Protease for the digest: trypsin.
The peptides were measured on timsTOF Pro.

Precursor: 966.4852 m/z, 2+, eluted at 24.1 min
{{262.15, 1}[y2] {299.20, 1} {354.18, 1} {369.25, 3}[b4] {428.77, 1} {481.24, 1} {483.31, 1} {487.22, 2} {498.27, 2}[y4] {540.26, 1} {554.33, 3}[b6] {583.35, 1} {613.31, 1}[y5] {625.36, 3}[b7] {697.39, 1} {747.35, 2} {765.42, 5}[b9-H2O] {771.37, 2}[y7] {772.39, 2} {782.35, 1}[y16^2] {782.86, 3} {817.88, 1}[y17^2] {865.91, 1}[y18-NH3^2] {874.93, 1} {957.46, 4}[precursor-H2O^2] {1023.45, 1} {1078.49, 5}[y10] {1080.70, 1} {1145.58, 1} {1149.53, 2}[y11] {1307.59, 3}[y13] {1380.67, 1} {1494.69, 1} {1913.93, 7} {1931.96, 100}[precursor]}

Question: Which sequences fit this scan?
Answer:
1) ALIAANAGTASGYGTDHVSR	0.99

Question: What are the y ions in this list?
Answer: y2, y4, y5, y7, y10, y11, y13, y16 and y17.